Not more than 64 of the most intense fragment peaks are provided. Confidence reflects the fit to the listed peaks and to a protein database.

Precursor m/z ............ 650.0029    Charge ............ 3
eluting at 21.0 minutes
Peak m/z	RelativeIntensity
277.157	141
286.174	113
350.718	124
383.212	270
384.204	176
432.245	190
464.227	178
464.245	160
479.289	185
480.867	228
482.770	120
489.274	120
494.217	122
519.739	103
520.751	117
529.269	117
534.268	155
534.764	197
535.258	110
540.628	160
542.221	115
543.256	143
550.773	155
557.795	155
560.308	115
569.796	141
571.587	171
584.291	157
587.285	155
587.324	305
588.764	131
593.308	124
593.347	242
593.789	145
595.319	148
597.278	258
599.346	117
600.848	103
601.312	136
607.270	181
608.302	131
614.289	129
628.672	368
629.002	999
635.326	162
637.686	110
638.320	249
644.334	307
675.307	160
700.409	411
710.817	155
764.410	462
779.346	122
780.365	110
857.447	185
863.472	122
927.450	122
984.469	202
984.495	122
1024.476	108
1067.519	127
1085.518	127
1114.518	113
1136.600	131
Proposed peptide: VNDREVVDGTVIAM[+31.9898]NKR
Match probability: 40%
Neutral mass: 1946.987 Da
Peak identities: 432.245 y7²⁺, 464.227 b8²⁺, 482.770 y8²⁺, 534.268 b10-H2O²⁺, 534.764 b10-H2O²⁺ M+1, 543.256 b10²⁺, 584.291 b11-NH3²⁺, 614.289 b5, 644.334 p-NH3³⁺, 764.410 y6, 863.472 y7, 927.450 b8, 984.469 b9, 1067.519 b10-H2O, 1085.518 b10

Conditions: Peptides were produced with trypsin as the protease. Data were collected on timsTOF Pro.